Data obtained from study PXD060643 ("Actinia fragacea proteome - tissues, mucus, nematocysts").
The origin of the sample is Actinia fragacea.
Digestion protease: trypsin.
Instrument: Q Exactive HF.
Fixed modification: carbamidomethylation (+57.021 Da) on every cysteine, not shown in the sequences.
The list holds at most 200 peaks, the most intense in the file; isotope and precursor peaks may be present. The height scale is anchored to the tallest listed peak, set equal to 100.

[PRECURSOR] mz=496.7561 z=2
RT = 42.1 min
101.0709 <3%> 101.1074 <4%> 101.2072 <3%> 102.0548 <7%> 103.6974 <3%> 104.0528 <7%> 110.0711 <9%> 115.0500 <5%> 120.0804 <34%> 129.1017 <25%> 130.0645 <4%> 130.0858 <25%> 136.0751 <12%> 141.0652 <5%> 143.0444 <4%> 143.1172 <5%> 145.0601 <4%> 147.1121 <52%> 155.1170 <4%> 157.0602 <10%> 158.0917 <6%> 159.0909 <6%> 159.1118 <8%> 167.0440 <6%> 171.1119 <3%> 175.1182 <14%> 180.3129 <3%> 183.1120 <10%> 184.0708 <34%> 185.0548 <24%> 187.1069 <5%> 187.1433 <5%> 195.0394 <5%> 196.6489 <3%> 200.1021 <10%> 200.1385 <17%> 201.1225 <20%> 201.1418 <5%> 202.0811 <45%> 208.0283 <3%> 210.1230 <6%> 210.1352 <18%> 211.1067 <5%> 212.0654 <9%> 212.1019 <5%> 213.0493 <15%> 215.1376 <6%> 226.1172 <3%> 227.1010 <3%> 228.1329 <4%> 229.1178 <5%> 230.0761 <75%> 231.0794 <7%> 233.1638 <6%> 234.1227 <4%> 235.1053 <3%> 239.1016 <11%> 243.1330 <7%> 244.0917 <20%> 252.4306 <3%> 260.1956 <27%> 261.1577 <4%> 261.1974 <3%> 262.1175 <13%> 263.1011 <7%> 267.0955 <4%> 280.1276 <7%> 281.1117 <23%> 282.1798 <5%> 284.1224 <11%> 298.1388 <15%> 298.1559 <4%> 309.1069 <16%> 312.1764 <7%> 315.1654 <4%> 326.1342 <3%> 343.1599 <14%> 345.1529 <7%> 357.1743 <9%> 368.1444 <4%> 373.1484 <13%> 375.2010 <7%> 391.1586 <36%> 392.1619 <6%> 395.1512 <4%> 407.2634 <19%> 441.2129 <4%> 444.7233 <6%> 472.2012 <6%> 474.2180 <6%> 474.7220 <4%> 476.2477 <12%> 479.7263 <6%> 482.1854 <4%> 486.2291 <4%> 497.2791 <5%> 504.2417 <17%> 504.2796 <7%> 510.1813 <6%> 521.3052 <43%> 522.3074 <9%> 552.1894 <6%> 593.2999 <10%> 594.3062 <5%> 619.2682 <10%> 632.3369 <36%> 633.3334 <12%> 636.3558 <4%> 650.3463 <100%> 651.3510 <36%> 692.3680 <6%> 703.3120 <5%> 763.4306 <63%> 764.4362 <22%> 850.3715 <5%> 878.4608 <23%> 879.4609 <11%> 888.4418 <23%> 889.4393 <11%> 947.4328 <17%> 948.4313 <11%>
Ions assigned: 147.1121 = y1, 260.1956 = y2, 407.2634 = y3, 521.3052 = y4, 261.1577 = y4²⁺, 650.3463 = y5, 763.4306 = y6, 878.4608 = y7, 230.0761 = b2, 343.1599 = b3, 472.2012 = b4, 129.1017 = y1-H2O, 130.0858 = y1-NH3, 504.2796 = y4-NH3, 632.3369 = y5-H2O, 212.0654 = b2-H2O, 213.0493 = b2-NH3, 326.1342 = b3-NH3, 202.0811 = a2, 315.1654 = a3, 201.1225 = internal DI-CO, 215.1376 = internal IE-CO, 229.1178 = internal DI, 234.1227 = internal NF-CO, 243.1330 = internal IE, 244.0917 = internal EN, 262.1175 = internal NF, 357.1743 = internal IEN, 373.1484 = internal ENF-H2O, 375.2010 = internal NFI, 391.1586 = internal ENF, 504.2417 = internal IENF, 101.1074 = Imm-K, 102.0548 = Imm-E, 120.0804 = Imm-F, 231.0794 = b2 iso1, 261.1974 = y2 iso1, 392.1619 = internal ENF iso1, 522.3074 = y4 iso1, 651.3510 = y5 iso1, 764.4362 = y6 iso1, 879.4609 = y7 iso1
Potential peptides:
#1 NDIENFIK 0.99
Modifications: none; Molecular formula: C44H69N11O15; Monoisotopic mass: 991.4975 Da; Error: +0.2 ppm; Intensity explained: 60%; Backbone bonds with an ion: 7 of 7; Protein: Calmodulin-like protein 12 (LOC116305655, A0A6P8IVY0); Termini: one end was not made by the enzyme; Residues the ladder does not order: none